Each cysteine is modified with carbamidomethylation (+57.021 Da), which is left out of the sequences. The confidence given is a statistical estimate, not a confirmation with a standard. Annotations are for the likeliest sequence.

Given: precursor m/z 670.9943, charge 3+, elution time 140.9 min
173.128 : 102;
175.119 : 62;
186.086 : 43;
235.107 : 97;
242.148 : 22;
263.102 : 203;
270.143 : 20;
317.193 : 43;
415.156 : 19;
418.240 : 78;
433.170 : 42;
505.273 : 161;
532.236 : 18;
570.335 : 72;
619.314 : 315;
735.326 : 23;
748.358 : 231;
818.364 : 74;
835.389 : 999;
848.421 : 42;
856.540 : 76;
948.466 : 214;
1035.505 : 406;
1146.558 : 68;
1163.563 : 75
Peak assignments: 175.119 y1 +R; 317.193 y3 +AA; 418.240 y4 +T; 505.273 y5 +S; 619.314 y6 +N; 748.358 y7 +E; 835.389 y8 +S; 948.466 y9 +I; 1035.505 y10 +S; 1163.563 y11 +Q; 263.102 b2 +FD; 735.326 b7; 848.421 b8 +L; 818.364 y8-NH3; 433.170 b4-H2O; 532.236 b5-H2O; 235.107 a2; 186.086 AN internal; 242.148 LQ internal
Sequence: FDSTVANLQSISENSTAAR, 0.99
Elemental formula: C83H135N25O33 | Error: -2.2 ppm | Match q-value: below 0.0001 | Stretches of unproven order: F1-D2, S3-N7

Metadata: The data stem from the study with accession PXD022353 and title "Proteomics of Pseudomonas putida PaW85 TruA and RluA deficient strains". The sample is from Pseudomonas putida KT2440. The study asks how loss of the tRNA pseudouridine synthases TruA or RluA changes the proteome of Pseudomonas putida, in relation to an elevated mutation frequency. Wild-type, truA deletion and rluA deletion strains were grown in three independent cultures each to mid-log phase and compared by label-free whole-cell proteomics. Proteins were proteolysed with trypsin. Spectrometer: LTQ Orbitrap XL.